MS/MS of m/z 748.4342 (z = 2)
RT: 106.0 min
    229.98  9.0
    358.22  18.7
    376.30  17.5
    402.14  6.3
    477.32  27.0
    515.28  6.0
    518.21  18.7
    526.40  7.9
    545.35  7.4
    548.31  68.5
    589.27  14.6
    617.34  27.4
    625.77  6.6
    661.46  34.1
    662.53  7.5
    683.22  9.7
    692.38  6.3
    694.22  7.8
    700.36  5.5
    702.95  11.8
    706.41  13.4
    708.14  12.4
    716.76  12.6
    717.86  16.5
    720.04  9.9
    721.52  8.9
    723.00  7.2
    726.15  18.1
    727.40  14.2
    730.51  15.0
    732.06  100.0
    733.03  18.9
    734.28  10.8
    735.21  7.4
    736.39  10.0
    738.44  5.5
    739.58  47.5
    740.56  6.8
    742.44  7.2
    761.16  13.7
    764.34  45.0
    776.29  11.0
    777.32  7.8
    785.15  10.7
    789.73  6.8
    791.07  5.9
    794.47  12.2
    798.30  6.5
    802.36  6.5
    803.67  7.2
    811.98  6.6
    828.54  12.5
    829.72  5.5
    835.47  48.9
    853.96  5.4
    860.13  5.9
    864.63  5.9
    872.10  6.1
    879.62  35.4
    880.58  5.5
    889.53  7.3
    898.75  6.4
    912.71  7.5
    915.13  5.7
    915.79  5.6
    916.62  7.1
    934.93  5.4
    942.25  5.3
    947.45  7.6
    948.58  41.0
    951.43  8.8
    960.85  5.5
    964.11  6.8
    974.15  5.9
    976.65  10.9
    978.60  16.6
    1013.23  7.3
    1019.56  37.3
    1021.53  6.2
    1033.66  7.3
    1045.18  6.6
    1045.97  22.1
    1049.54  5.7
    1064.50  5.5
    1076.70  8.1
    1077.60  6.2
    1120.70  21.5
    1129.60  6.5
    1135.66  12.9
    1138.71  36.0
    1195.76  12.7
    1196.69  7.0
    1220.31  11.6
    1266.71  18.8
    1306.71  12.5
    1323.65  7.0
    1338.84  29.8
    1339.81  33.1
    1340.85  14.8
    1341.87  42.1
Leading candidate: (tmt)-QC(cam)VFAIATK(tmt)
P(correct): 0.99
Mods: a TMT 6/10/11-plex tag on the N-terminus, carbamidomethylation on C2 and a TMT 6/10/11-plex tag on K9; Elemental formula: C62[13C]8H116N14[15N]2O17S; Precursor error: -6.4 ppm; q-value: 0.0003; Source protein: PHD finger protein 1 (PHF1, O43189); Residues: 138-146; Protein's organism: Homo sapiens; Observed mass: 1494.854 Da; Residues whose order the peaks leave open: none
Fragment matches:
376.30	y1
477.32	y2
548.31	y3
661.46	y4
879.62	y6
978.60	y7
1138.71	y8
358.22	b1
518.21	b2
617.34	b3
764.34	b4
835.47	b5
948.58	b6
1019.56	b7
1120.70	b8
589.27	a3
736.39	a4
739.58	parent-H2O^2
662.53	y4+i
880.58	y6+i

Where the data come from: The sample under study is from Homo sapiens. Digestion was done with trypsin. Recorded with CID fragmentation (instrument: Orbitrap Fusion). Fragment masses are of low resolution, good to about 0.5 m/z.